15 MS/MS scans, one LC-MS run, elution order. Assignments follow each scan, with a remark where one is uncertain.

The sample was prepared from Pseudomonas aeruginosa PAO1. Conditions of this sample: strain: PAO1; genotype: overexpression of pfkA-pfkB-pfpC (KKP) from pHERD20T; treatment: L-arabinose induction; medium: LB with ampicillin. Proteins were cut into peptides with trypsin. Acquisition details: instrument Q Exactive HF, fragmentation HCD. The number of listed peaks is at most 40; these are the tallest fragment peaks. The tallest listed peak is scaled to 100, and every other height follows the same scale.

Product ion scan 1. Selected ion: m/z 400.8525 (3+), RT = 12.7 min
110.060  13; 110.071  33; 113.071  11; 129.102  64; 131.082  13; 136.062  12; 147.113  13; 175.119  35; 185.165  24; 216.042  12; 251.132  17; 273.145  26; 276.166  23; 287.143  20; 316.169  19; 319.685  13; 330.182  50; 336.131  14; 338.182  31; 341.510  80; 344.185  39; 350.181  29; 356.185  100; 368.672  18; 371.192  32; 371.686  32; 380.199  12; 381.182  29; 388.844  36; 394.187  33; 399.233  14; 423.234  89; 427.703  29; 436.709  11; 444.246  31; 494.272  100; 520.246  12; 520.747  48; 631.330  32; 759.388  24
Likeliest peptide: MT(ph)KQHAFTR as its M+1 isotope
P(correct): 0.99
Formula: C48H79N16O16PS
Backbone bonds with an ion: 7 of 8
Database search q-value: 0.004
Taxon: Pseudomonas aeruginosa
Neutral mass: 1199.536 Da (M+1 peak)
Residues the ladder does not order: M1-T2
Marked peaks:
110.060  13 "none"; 110.071  33 "immonium H"; 113.071  11 "none"; 129.102  64 "none"; 131.082  13 "none"; 136.062  12 "none"; 147.113  13 "none"; 175.119  35 "y1"; 185.165  24 "none"; 216.042  12 "none"; 251.132  17 "none"; 273.145  26 "none"; 276.166  23 "y2"; 287.143  20 "none"; 316.169  19 "y5++"; 319.685  13 "none"; 330.182  50 "none"; 336.131  14 "none"; 338.182  31 "none"; 341.510  80 "none"; 344.185  39 "none"; 350.181  29 "none"; 356.185  100 "none"; 368.672  18 "none"; 371.192  32 "y6-H2O++"; 371.686  32 "y6-NH3++"; 380.199  12 "y6++"; 381.182  29 "none"; 388.844  36 "none"; 394.187  33 "none"; 399.233  14 "none"; 423.234  89 "y3"; 427.703  29 "none"; 436.709  11 "none"; 444.246  31 "y7++"; 494.272  100 "y4"; 520.246  12 "none"; 520.747  48 "none"; 631.330  32 "y5"; 759.388  24 "y6"

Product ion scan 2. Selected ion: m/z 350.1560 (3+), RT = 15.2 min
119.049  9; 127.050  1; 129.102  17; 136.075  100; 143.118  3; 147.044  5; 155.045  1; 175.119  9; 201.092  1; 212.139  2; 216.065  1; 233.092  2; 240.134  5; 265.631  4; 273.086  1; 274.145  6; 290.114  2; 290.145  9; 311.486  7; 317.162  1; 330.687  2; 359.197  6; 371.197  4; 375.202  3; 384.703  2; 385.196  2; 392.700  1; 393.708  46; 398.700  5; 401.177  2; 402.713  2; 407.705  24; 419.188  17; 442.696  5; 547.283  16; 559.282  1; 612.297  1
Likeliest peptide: YS(ph)GIKEDR as its M+1 isotope
P(correct): 0.99
Formula: C41H67N12O18P
Backbone bonds with an ion: 7 of 7
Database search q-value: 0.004
Taxon: Pseudomonas aeruginosa
Neutral mass: 1047.446 Da (M+1 peak)
Residues the ladder does not order: none
Marked peaks:
119.049  9 "none"; 127.050  1 "none"; 129.102  17 "none"; 136.075  100 "immonium Y"; 143.118  3 "none"; 147.044  5 "none"; 155.045  1 "none"; 175.119  9 "y1"; 201.092  1 "y3-H2O++"; 212.139  2 "none"; 216.065  1 "none"; 233.092  2 "b2-H3PO4"; 240.134  5 "none"; 265.631  4 "y4-NH3++"; 273.086  1 "none"; 274.145  6 "y4++"; 290.114  2 "b3-H3PO4"; 290.145  9 "y2"; 311.486  7 "none"; 317.162  1 "precursor-H3PO4+++"; 330.687  2 "y5++"; 359.197  6 "y6++"; 371.197  4 "none"; 375.202  3 "none"; 384.703  2 "none"; 385.196  2 "none"; 392.700  1 "none"; 393.708  46 "y7-H3PO4++"; 398.700  5 "none"; 401.177  2 "y3-H2O"; 402.713  2 "none"; 407.705  24 "none"; 419.188  17 "y3"; 442.696  5 "y7++"; 547.283  16 "y4"; 559.282  1 "none"; 612.297  1 "none"

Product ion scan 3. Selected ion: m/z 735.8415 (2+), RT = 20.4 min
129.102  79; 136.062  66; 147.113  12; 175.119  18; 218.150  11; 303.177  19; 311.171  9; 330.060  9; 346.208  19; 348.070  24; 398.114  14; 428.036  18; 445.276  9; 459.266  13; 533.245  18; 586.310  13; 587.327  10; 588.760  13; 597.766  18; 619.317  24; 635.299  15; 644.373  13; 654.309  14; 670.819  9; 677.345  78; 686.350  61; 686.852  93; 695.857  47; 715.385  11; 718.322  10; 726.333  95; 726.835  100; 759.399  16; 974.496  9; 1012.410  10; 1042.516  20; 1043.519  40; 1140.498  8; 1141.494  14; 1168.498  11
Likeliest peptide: EAKS(ph)DVDAQVGAAK as its M+2 isotope
P(correct): 0.98
Formula: C57H98N17O26P
Backbone bonds with an ion: 7 of 13
Taxon: Pseudomonas aeruginosa
Neutral mass: 1469.668 Da (M+2 peak)
Residues the ladder does not order: E1-K3, S4-V6, A8-Q9, G11-A12
Marked peaks:
129.102  79 "y1-H2O"; 136.062  66 "none"; 147.113  12 "y1"; 175.119  18 "none"; 218.150  11 "y2"; 303.177  19 "none"; 311.171  9 "b3-H2O"; 330.060  9 "none"; 346.208  19 "y4"; 348.070  24 "none"; 398.114  14 "none"; 428.036  18 "none"; 445.276  9 "y5"; 459.266  13 "none"; 533.245  18 "none"; 586.310  13 "none"; 587.327  10 "none"; 588.760  13 "none"; 597.766  18 "none"; 619.317  24 "none"; 635.299  15 "none"; 644.373  13 "y7"; 654.309  14 "none"; 670.819  9 "none"; 677.345  78 "none"; 686.350  61 "none"; 686.852  93 "none"; 695.857  47 "none"; 715.385  11 "none"; 718.322  10 "none"; 726.333  95 "none"; 726.835  100 "none"; 759.399  16 "y8"; 974.496  9 "none"; 1012.410  10 "none"; 1042.516  20 "y11-H3PO4"; 1043.519  40 "y11-H3PO4 iso1"; 1140.498  8 "y11"; 1141.494  14 "y11 iso1"; 1168.498  11 "none"

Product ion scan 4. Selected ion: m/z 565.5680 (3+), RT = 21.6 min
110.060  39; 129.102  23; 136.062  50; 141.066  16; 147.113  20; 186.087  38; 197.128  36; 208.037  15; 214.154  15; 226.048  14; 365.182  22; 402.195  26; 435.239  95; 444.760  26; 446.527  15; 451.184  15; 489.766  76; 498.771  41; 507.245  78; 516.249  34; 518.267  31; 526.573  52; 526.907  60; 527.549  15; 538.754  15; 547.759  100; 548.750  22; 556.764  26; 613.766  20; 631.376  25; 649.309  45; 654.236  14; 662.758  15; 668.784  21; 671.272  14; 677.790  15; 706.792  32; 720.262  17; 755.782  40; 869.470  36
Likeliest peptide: QIEETT(ph)SDYDREK as its M+1 isotope
P(correct): 0.20
Competing matches: QIEET(ph)TSDYDREK as its M+1 isotope, probability 0.20; QIEETTS(ph)DYDREK as its M+1 isotope, probability 0.20; Q(deam)IEET(ph)TSDYDREK, probability 0.10
Neutral mass: 1693.682 Da (M+1 peak)
Marked peaks for the leading candidate:
110.060  39 "none"; 129.102  23 "y1-H2O"; 136.062  50 "none"; 141.066  16 "none"; 147.113  20 "y1"; 186.087  38 "none"; 197.128  36 "none"; 208.037  15 "none"; 214.154  15 "a2"; 226.048  14 "none"; 365.182  22 "none"; 402.195  26 "none"; 435.239  95 "none"; 444.760  26 "none"; 446.527  15 "none"; 451.184  15 "none"; 489.766  76 "none"; 498.771  41 "none"; 507.245  78 "none"; 516.249  34 "none"; 518.267  31 "none"; 526.573  52 "none"; 526.907  60 "none"; 527.549  15 "none"; 538.754  15 "none"; 547.759  100 "none"; 548.750  22 "y9-H3PO4++"; 556.764  26 "none"; 613.766  20 "none"; 631.376  25 "none"; 649.309  45 "none"; 654.236  14 "none"; 662.758  15 "none"; 668.784  21 "none"; 671.272  14 "none"; 677.790  15 "y11-H3PO4++"; 706.792  32 "none"; 720.262  17 "none"; 755.782  40 "none"; 869.470  36 "none"

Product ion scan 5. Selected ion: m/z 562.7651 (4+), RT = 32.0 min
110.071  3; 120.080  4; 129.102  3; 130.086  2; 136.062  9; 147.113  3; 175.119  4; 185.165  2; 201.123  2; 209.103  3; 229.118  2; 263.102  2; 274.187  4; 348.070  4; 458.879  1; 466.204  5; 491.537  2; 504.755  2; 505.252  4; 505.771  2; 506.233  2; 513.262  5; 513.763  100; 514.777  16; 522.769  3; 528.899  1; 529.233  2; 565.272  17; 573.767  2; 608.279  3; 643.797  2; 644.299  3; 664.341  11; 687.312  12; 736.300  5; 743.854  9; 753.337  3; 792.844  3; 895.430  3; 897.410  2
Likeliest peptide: HAEAGVVISAS(ph)HNPHDDNGIK
P(correct): 0.95
Formula: C91H143N30O35P
Backbone bonds with an ion: 8 of 20
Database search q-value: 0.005
Taxon: Pseudomonas aeruginosa
Neutral mass: 2247.031 Da
Specificity: one end was not made by the enzyme
Residues the ladder does not order: H1-A2, E3-G5, S9-S11, H12-N13, P14-I20
Marked peaks:
110.071  3 "immonium H"; 120.080  4 "none"; 129.102  3 "y1-H2O"; 130.086  2 "y1-NH3"; 136.062  9 "none"; 147.113  3 "y1"; 175.119  4 "none"; 185.165  2 "none"; 201.123  2 "none"; 209.103  3 "b2"; 229.118  2 "none"; 263.102  2 "none"; 274.187  4 "none"; 348.070  4 "none"; 458.879  1 "none"; 466.204  5 "b5"; 491.537  2 "none"; 504.755  2 "none"; 505.252  4 "none"; 505.771  2 "none"; 506.233  2 "none"; 513.262  5 "none"; 513.763  100 "none"; 514.777  16 "none"; 522.769  3 "none"; 528.899  1 "y14+++"; 529.233  2 "y14+++ iso1"; 565.272  17 "b6"; 573.767  2 "y10++"; 608.279  3 "y11-H3PO4++"; 643.797  2 "y12-H3PO4++"; 644.299  3 "y12-H3PO4++ iso1"; 664.341  11 "b7"; 687.312  12 "y13-H3PO4++"; 736.300  5 "y13++"; 743.854  9 "y14-H3PO4++"; 753.337  3 "none"; 792.844  3 "y14++"; 895.430  3 "y8"; 897.410  2 "none"

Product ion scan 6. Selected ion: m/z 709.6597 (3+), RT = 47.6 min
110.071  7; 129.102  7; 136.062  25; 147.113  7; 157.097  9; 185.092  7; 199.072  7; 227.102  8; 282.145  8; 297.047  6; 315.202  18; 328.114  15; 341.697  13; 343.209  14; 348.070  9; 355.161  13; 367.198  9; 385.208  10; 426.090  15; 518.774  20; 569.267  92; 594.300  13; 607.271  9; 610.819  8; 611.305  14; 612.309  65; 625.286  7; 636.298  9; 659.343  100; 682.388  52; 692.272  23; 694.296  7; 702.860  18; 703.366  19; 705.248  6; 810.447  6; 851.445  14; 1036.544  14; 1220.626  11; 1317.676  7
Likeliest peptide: S(ph)EEPTVSPPSPEQPAAQPAK
P(correct): 0.99
Formula: C88H140N23O36P
Backbone bonds with an ion: 10 of 19
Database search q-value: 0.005
Taxon: Pseudomonas aeruginosa
Neutral mass: 2125.957 Da
Residues the ladder does not order: S1-E2, P4-V6, P9-S10, P11-E12, P14-Q17, P18-A19
Marked peaks:
110.071  7 "none"; 129.102  7 "y1-H2O"; 136.062  25 "none"; 147.113  7 "y1"; 157.097  9 "int SP-CO"; 185.092  7 "int SP"; 199.072  7 "b2-H3PO4"; 227.102  8 "int EP"; 282.145  8 "int SPP"; 297.047  6 "b2"; 315.202  18 "y3"; 328.114  15 "b3-H3PO4"; 341.697  13 "y7++"; 343.209  14 "none"; 348.070  9 "none"; 355.161  13 "int PEQ"; 367.198  9 "none"; 385.208  10 "int PTVS"; 426.090  15 "b3"; 518.774  20 "y10++"; 569.267  92 "none"; 594.300  13 "none"; 607.271  9 "none"; 610.819  8 "y12++"; 611.305  14 "none"; 612.309  65 "none"; 625.286  7 "b6-H3PO4"; 636.298  9 "int PPSPEQ"; 659.343  100 "y13++"; 682.388  52 "y7"; 692.272  23 "none"; 694.296  7 "none"; 702.860  18 "y14++"; 703.366  19 "y14++ iso1"; 705.248  6 "b6-H2O"; 810.447  6 "y8"; 851.445  14 "y17++"; 1036.544  14 "y10"; 1220.626  11 "y12"; 1317.676  7 "y13"

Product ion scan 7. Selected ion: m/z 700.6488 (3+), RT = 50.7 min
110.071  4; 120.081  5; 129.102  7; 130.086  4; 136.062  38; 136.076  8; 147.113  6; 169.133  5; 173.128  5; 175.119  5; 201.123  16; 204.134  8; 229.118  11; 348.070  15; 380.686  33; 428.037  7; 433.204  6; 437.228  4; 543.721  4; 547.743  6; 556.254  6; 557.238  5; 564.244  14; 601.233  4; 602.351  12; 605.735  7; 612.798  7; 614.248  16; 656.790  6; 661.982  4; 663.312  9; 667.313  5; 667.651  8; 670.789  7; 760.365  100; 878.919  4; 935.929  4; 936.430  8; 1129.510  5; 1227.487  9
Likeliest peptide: LDGTSDKTGT(ph)GNLPVMNDGK
P(correct): 0.35
Competing matches: LDGTSDKT(ph)GTGNLPVMNDGK, probability 0.20; LDGT(ph)SDKTGTGNLPVMNDGK, probability 0.20; LDGTS(ph)DKTGTGNLPVMNDGK, probability 0.15
The fragments leave the site open.
Taxon: Pseudomonas aeruginosa
Neutral mass: 2098.925 Da
Marked peaks for the leading candidate:
110.071  4 "none"; 120.081  5 "none"; 129.102  7 "y1-H2O"; 130.086  4 "y1-NH3"; 136.062  38 "none"; 136.076  8 "none"; 147.113  6 "y1"; 169.133  5 "none"; 173.128  5 "none"; 175.119  5 "none"; 201.123  16 "a2"; 204.134  8 "y2"; 229.118  11 "b2"; 348.070  15 "none"; 380.686  33 "y7++"; 428.037  7 "none"; 433.204  6 "y4"; 437.228  4 "y8++"; 543.721  4 "none"; 547.743  6 "none"; 556.254  6 "none"; 557.238  5 "int PVMND"; 564.244  14 "y5"; 601.233  4 "none"; 602.351  12 "none"; 605.735  7 "b12-NH3++"; 612.798  7 "none"; 614.248  16 "b12++"; 656.790  6 "none"; 661.982  4 "none"; 663.312  9 "y6"; 667.313  5 "none"; 667.651  8 "none"; 670.789  7 "b13++"; 760.365  100 "y7"; 878.919  4 "none"; 935.929  4 "none"; 936.430  8 "none"; 1129.510  5 "b12-H3PO4"; 1227.487  9 "b12"

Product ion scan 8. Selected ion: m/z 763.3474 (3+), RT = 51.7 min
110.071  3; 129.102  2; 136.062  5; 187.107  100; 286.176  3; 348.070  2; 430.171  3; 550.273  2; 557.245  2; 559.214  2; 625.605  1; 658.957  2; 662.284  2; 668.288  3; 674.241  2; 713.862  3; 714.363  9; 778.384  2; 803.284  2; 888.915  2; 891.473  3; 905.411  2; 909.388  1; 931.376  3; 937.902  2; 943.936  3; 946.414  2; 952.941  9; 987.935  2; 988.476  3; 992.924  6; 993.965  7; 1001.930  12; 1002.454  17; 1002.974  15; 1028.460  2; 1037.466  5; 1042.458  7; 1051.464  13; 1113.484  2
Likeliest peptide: EYHEDEKT(ph)VLLDHQGQVPA
P(correct): 0.99
Formula: C96H147N26O37P
Backbone bonds with an ion: 9 of 18
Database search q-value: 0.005
Taxon: Pseudomonas aeruginosa
Neutral mass: 2287.020 Da
Specificity: one end was not made by the enzyme
Residues the ladder does not order: E1-H3, T8-Q14, P18-A19
Marked peaks:
110.071  3 "immonium H"; 129.102  2 "none"; 136.062  5 "none"; 187.107  100 "y2"; 286.176  3 "y3"; 348.070  2 "none"; 430.171  3 "b3"; 550.273  2 "none"; 557.245  2 "b9-H3PO4++"; 559.214  2 "b4"; 625.605  1 "none"; 658.957  2 "none"; 662.284  2 "none"; 668.288  3 "none"; 674.241  2 "b5"; 713.862  3 "none"; 714.363  9 "none"; 778.384  2 "none"; 803.284  2 "b6"; 888.915  2 "b15-H3PO4++"; 891.473  3 "none"; 905.411  2 "none"; 909.388  1 "b14++"; 931.376  3 "b7"; 937.902  2 "b15++"; 943.936  3 "none"; 946.414  2 "none"; 952.941  9 "b16-H3PO4++"; 987.935  2 "none"; 988.476  3 "none"; 992.924  6 "b16-H2O++"; 993.965  7 "none"; 1001.930  12 "b16++"; 1002.454  17 "none"; 1002.974  15 "none"; 1028.460  2 "none"; 1037.466  5 "none"; 1042.458  7 "b17-H2O++"; 1051.464  13 "b17++"; 1113.484  2 "b9-H3PO4"

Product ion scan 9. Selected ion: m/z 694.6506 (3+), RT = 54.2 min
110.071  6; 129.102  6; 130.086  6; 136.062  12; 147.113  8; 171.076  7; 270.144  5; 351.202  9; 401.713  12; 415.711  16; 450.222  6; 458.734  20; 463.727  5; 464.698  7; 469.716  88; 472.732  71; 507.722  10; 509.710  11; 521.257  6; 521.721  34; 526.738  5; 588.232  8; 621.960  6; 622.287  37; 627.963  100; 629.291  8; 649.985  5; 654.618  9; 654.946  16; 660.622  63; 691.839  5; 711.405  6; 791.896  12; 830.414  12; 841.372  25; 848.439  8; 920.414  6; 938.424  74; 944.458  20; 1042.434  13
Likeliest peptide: MS(ph)SLTVYHENQPEQPLK as its M+1 isotope
P(correct): 0.40
Competing matches: MSS(ph)LTVYHENQPEQPLK as its M+1 isotope, probability 0.40
The fragments leave the site open.
Neutral mass: 2080.930 Da (M+1 peak)
Marked peaks for the leading candidate:
110.071  6 "immonium H"; 129.102  6 "y1-H2O"; 130.086  6 "y1-NH3"; 136.062  12 "none"; 147.113  8 "y1"; 171.076  7 "none"; 270.144  5 "none"; 351.202  9 "none"; 401.713  12 "none"; 415.711  16 "none"; 450.222  6 "none"; 458.734  20 "none"; 463.727  5 "none"; 464.698  7 "none"; 469.716  88 "none"; 472.732  71 "none"; 507.722  10 "none"; 509.710  11 "none"; 521.257  6 "none"; 521.721  34 "none"; 526.738  5 "none"; 588.232  8 "none"; 621.960  6 "none"; 622.287  37 "none"; 627.963  100 "none"; 629.291  8 "none"; 649.985  5 "none"; 654.618  9 "none"; 654.946  16 "none"; 660.622  63 "none"; 691.839  5 "y11++"; 711.405  6 "y6"; 791.896  12 "y13++"; 830.414  12 "none"; 841.372  25 "none"; 848.439  8 "y14++"; 920.414  6 "none"; 938.424  74 "none"; 944.458  20 "none"; 1042.434  13 "none"

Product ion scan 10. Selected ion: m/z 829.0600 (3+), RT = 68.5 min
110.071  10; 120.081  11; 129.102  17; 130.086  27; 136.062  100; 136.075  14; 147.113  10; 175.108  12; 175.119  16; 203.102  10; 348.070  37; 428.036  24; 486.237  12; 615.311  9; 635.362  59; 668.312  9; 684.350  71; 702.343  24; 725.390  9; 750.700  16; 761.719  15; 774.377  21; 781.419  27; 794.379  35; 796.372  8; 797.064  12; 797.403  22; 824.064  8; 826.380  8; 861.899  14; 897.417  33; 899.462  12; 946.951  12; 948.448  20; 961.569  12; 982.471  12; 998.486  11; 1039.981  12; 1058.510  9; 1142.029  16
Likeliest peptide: TTGFDAVAAEGGSAAVEQVSGPADAGK with a sodium ion in place of a proton (+21.982 Da) (unlocalised)
P(correct): 0.40
Neutral mass: 2484.158 Da
Marked peaks:
110.071  10 "none"; 120.081  11 "immonium F"; 129.102  17 "y1-H2O"; 130.086  27 "y1-NH3"; 136.062  100 "none"; 136.075  14 "none"; 147.113  10 "y1"; 175.108  12 "a2"; 175.119  16 "none"; 203.102  10 "b2"; 348.070  37 "none"; 428.036  24 "none"; 486.237  12 "none"; 615.311  9 "y7"; 635.362  59 "none"; 668.312  9 "none"; 684.350  71 "none"; 702.343  24 "y8"; 725.390  9 "none"; 750.700  16 "none"; 761.719  15 "none"; 774.377  21 "none"; 781.419  27 "none"; 794.379  35 "none"; 796.372  8 "none"; 797.064  12 "none"; 797.403  22 "none"; 824.064  8 "none"; 826.380  8 "y18++"; 861.899  14 "y19++"; 897.417  33 "y20++"; 899.462  12 "none"; 946.951  12 "y21++"; 948.448  20 "none"; 961.569  12 "none"; 982.471  12 "y22++"; 998.486  11 "none"; 1039.981  12 "y23++"; 1058.510  9 "y11"; 1142.029  16 "y25++"

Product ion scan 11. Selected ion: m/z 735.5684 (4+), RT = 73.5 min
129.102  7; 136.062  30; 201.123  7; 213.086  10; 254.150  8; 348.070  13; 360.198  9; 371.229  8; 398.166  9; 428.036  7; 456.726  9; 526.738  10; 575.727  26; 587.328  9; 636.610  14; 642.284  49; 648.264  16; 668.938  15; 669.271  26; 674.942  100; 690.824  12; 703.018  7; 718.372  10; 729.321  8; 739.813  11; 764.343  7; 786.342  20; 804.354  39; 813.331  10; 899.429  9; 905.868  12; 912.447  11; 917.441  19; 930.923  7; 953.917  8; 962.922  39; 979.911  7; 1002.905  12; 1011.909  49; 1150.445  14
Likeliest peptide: ISGSGMDVGLPDGQM(ox)GNS(ph)EVGHMNLGAGR
P(correct): 0.90
Formula: C114H188N37O46PS3
Backbone bonds with an ion: 11 of 28
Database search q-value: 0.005
Taxon: Pseudomonas aeruginosa
Neutral mass: 2938.244 Da
Specificity: one end was not made by the enzyme
Residues the ladder does not order: I1-S2, G3-D7, V8-G9, P11-D12, G13-Q14, G16-V20, G21-H22, N24-L25, G26-R29
Marked peaks:
129.102  7 "none"; 136.062  30 "none"; 201.123  7 "b2"; 213.086  10 "int PD"; 254.150  8 "none"; 348.070  13 "none"; 360.198  9 "y4"; 371.229  8 "none"; 398.166  9 "int PDGQ"; 428.036  7 "none"; 456.726  9 "y9++"; 526.738  10 "none"; 575.727  26 "none"; 587.328  9 "y6"; 636.610  14 "none"; 642.284  49 "none"; 648.264  16 "b7"; 668.938  15 "none"; 669.271  26 "none"; 674.942  100 "y19+++"; 690.824  12 "y14-H3PO4++"; 703.018  7 "none"; 718.372  10 "y7"; 729.321  8 "b8-H2O"; 739.813  11 "y14++"; 764.343  7 "y15-H3PO4++"; 786.342  20 "b9-H2O"; 804.354  39 "b9"; 813.331  10 "y15++"; 899.429  9 "b10-H2O"; 905.868  12 "y17++"; 912.447  11 "y9"; 917.441  19 "b10"; 930.923  7 "none"; 953.917  8 "none"; 962.922  39 "y19-H3PO4++"; 979.911  7 "y19-CH4SO++"; 1002.905  12 "y19-H2O++"; 1011.909  49 "y19++"; 1150.445  14 "none"

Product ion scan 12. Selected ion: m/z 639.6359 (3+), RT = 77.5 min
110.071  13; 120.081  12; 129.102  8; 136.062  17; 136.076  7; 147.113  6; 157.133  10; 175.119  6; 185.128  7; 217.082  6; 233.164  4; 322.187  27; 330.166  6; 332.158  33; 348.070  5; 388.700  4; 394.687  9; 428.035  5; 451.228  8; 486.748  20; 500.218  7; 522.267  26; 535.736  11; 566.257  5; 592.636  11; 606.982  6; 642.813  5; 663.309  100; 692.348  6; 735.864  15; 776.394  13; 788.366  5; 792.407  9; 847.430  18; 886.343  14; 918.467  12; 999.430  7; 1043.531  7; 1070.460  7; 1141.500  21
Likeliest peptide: T(ph)IQLPLTALT(ph)S(ph)ILHR
P(correct): 0.50
Neutral mass: 1915.886 Da
Marked peaks:
110.071  13 "immonium H"; 120.081  12 "none"; 129.102  8 "none"; 136.062  17 "none"; 136.076  7 "none"; 147.113  6 "none"; 157.133  10 "none"; 175.119  6 "y1"; 185.128  7 "none"; 217.082  6 "none"; 233.164  4 "none"; 322.187  27 "none"; 330.166  6 "none"; 332.158  33 "none"; 348.070  5 "none"; 388.700  4 "none"; 394.687  9 "y6-H3PO4++"; 428.035  5 "none"; 451.228  8 "y7-H3PO4++"; 486.748  20 "y8-H3PO4++"; 500.218  7 "y7++"; 522.267  26 "none"; 535.736  11 "y8++"; 566.257  5 "none"; 592.636  11 "none"; 606.982  6 "precursor-H3PO4+++"; 642.813  5 "y10++"; 663.309  100 "none"; 692.348  6 "none"; 735.864  15 "none"; 776.394  13 "none"; 788.366  5 "y6-H3PO4"; 792.407  9 "none"; 847.430  18 "b7"; 886.343  14 "y6"; 918.467  12 "b8"; 999.430  7 "y7"; 1043.531  7 "none"; 1070.460  7 "y8"; 1141.500  21 "none"

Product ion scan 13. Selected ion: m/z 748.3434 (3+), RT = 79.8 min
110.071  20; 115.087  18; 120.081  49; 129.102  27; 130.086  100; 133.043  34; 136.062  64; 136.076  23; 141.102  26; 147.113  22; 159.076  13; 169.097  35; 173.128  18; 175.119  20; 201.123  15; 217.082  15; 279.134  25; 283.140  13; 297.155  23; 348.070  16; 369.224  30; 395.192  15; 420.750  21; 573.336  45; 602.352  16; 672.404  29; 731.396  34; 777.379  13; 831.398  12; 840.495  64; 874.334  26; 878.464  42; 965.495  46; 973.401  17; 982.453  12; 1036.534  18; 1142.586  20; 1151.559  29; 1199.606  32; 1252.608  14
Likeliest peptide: MS(ph)EHIVNVTDASFEQDVLK as its M+1 isotope
P(correct): 0.80
Competing matches: MS(ph)EHIVN(deam)VTDASFEQDVLK, probability 0.05
The 1 Da shift has two readings: isotope or deamidation.
Taxon: Pseudomonas aeruginosa
Neutral mass: 2242.008 Da (M+1 peak)
Marked peaks for the leading candidate:
110.071  20 "immonium H"; 115.087  18 "none"; 120.081  49 "immonium F"; 129.102  27 "y1-H2O"; 130.086  100 "y1-NH3"; 133.043  34 "none"; 136.062  64 "none"; 136.076  23 "none"; 141.102  26 "none"; 147.113  22 "y1"; 159.076  13 "none"; 169.097  35 "none"; 173.128  18 "none"; 175.119  20 "none"; 201.123  15 "none"; 217.082  15 "none"; 279.134  25 "none"; 283.140  13 "none"; 297.155  23 "none"; 348.070  16 "none"; 369.224  30 "none"; 395.192  15 "none"; 420.750  21 "none"; 573.336  45 "none"; 602.352  16 "y5"; 672.404  29 "none"; 731.396  34 "y6"; 777.379  13 "none"; 831.398  12 "none"; 840.495  64 "none"; 874.334  26 "none"; 878.464  42 "y7"; 965.495  46 "y8"; 973.401  17 "none"; 982.453  12 "none"; 1036.534  18 "y9"; 1142.586  20 "none"; 1151.559  29 "y10"; 1199.606  32 "none"; 1252.608  14 "y11"

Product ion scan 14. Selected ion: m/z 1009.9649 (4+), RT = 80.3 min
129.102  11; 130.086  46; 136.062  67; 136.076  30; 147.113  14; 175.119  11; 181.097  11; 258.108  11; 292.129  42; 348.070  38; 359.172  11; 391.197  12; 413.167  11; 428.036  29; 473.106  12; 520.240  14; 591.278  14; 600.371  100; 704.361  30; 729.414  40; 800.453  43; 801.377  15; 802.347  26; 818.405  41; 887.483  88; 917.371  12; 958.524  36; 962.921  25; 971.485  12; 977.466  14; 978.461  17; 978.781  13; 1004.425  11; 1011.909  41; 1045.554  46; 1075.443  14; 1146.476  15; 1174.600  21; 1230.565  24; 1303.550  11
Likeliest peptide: YQVEAINPEGEPFNPEQHQAMVMEES(ph)ATAEPGSVLK
P(correct): 0.80
Competing matches: YQVEAINPEGEPFNPEQHQAMVMEESAT(ph)AEPGSVLK, probability 0.05
The fragments leave the site open.
Taxon: Pseudomonas aeruginosa
Neutral mass: 4035.830 Da
Marked peaks for the leading candidate:
129.102  11 "y1-H2O"; 130.086  46 "y1-NH3"; 136.062  67 "none"; 136.076  30 "immonium Y"; 147.113  14 "y1"; 175.119  11 "none"; 181.097  11 "none"; 258.108  11 "int EQ"; 292.129  42 "b2"; 348.070  38 "none"; 359.172  11 "int PFN"; 391.197  12 "b3"; 413.167  11 "int PEGE"; 428.036  29 "none"; 473.106  12 "none"; 520.240  14 "b4"; 591.278  14 "b5"; 600.371  100 "y6"; 704.361  30 "b6"; 729.414  40 "y7"; 800.453  43 "y8"; 801.377  15 "b7-NH3"; 802.347  26 "none"; 818.405  41 "b7"; 887.483  88 "none"; 917.371  12 "none"; 958.524  36 "none"; 962.921  25 "none"; 971.485  12 "none"; 977.466  14 "none"; 978.461  17 "none"; 978.781  13 "none"; 1004.425  11 "none"; 1011.909  41 "none"; 1045.554  46 "none"; 1075.443  14 "none"; 1146.476  15 "none"; 1174.600  21 "none"; 1230.565  24 "b11"; 1303.550  11 "none"

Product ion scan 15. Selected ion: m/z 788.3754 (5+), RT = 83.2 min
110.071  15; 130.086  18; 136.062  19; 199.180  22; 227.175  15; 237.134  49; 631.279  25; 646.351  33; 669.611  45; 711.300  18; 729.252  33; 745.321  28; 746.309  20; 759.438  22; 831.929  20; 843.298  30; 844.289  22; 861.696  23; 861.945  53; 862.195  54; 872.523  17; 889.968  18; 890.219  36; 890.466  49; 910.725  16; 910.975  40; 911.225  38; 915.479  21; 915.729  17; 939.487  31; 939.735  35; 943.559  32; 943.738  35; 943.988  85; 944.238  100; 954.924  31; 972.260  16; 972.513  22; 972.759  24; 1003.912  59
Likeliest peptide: IN(deam)IKGDDTAIGY(ph)NVGVM(ox)VDLTDDTTWGLTYHSKVK as its M+1 isotope
P(correct): 0.10
Competing matches: INIKGDDTAIGYNVGVM(ox)VDLTDDTTWGLTY(ph)HSKVK as its M+2 isotope, probability 0.10; INIKGDDTAIGY(ph)N(deam)VGVM(ox)VDLTDDTTWGLTYHSKVK as its M+1 isotope, probability 0.10; INIKGDDTAIGY(ph)NVGVM(ox)VDLTDDTTWGLTYHSKVK as its M+2 isotope, probability 0.05
Neutral mass: 3936.841 Da (M+1 peak)
Marked peaks for the leading candidate:
110.071  15 "immonium H"; 130.086  18 "y1-NH3"; 136.062  19 "none"; 199.180  22 "none"; 227.175  15 "none"; 237.134  49 "none"; 631.279  25 "none"; 646.351  33 "none"; 669.611  45 "none"; 711.300  18 "none"; 729.252  33 "none"; 745.321  28 "none"; 746.309  20 "none"; 759.438  22 "none"; 831.929  20 "none"; 843.298  30 "none"; 844.289  22 "none"; 861.696  23 "none"; 861.945  53 "none"; 862.195  54 "none"; 872.523  17 "none"; 889.968  18 "none"; 890.219  36 "none"; 890.466  49 "none"; 910.725  16 "none"; 910.975  40 "none"; 911.225  38 "none"; 915.479  21 "none"; 915.729  17 "none"; 939.487  31 "none"; 939.735  35 "none"; 943.559  32 "none"; 943.738  35 "none"; 943.988  85 "none"; 944.238  100 "none"; 954.924  31 "none"; 972.260  16 "none"; 972.513  22 "none"; 972.759  24 "none"; 1003.912  59 "none"